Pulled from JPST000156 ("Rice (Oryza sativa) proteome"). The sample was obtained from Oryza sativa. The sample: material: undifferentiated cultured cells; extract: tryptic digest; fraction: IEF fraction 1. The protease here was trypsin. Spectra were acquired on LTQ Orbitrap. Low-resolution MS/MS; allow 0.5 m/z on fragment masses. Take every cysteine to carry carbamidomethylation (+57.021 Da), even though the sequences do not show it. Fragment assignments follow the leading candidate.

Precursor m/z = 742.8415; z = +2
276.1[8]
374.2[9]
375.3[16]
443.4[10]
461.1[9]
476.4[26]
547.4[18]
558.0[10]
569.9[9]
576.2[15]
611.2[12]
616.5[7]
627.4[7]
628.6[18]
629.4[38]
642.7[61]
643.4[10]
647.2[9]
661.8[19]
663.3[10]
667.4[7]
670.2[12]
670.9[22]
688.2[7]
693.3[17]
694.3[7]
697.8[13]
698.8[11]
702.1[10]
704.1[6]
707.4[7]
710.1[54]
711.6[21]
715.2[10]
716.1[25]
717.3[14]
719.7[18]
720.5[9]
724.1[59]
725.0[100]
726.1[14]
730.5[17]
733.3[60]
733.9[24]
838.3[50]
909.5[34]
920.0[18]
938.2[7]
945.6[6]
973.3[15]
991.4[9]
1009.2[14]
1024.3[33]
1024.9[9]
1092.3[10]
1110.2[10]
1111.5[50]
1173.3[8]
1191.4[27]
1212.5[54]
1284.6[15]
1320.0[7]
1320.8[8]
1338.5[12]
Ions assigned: 276.1: y2 | 374.2: b4 | 375.3: y3 | 461.1: b5 | 476.4: y4 | 547.4: y5 | 558.0: b6-H2O | 576.2: b6 | 647.2: b7 | 670.9: y13 2+ | 716.1: b8-H2O | 733.9: p-H2O 2+ | 838.3: y8 | 909.5: y9 | 938.2: b10 | 991.4: b11-H2O | 1009.2: b11 | 1024.3: y10 | 1092.3: b12-H2O | 1110.2: b12 | 1111.5: y11 | 1191.4: b13-H2O | 1212.5: y12 | 1320.8: b14-H2O | 1338.5: b14
Proposed sequence: SGQTSDASGFATVEK
Reliability: 99%
Not ruled out: none
PTMs: none
Molecular formula: C61H97N17O26
Error: -7.1 ppm
Explained intensity: 40%
Bond coverage: 11 of 14